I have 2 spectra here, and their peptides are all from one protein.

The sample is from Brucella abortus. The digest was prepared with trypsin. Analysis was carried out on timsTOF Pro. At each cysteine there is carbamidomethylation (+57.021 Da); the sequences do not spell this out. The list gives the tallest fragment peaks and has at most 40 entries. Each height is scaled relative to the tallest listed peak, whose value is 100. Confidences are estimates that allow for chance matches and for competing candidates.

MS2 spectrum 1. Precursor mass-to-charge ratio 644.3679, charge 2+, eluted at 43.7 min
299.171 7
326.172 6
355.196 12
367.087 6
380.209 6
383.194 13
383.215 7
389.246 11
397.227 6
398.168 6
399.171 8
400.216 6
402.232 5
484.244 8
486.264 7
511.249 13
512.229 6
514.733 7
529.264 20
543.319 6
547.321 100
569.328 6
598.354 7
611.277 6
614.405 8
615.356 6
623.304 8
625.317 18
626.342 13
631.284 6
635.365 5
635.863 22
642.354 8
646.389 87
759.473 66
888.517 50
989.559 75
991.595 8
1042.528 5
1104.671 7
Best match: ANLTELVGTITR
Match probability: 0.99
Alternative assignments: none close
Annotated peaks:
299.171  b3
383.194  b4-NH3
389.246  y3
400.216  b4
511.249  b5-H2O
512.229  b5-NH3
529.264  b5
543.319  y10-NH3++
547.321  y5
625.317  b6-NH3
635.365  prec-H2O++
635.863  prec-NH3++
642.354  b6
646.389  y6
759.473  y7
888.517  y8
989.559  y9

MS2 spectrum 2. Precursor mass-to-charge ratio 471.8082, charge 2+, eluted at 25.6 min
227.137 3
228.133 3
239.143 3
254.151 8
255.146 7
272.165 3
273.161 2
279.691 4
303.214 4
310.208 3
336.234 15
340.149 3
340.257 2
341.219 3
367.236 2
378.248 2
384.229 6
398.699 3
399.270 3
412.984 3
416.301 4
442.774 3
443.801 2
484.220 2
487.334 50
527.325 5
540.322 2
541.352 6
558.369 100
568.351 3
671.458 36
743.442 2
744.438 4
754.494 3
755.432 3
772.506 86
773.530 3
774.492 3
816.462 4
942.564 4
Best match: GITIAALKR
Match probability: 0.99
Alternative assignments: none close
Annotated peaks:
254.151  b3-H2O
272.165  b3
279.691  y5++
303.214  y2
336.234  y6++
367.236  b4-H2O
378.248  y7-NH3++
399.270  y3-NH3
416.301  y3
487.334  y4
527.325  b6
541.352  y5-NH3
558.369  y5
671.458  y6
754.494  y7-H2O
772.506  y7

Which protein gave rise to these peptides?
Uncharacterized protein (BruAb1_1798, Q57B70).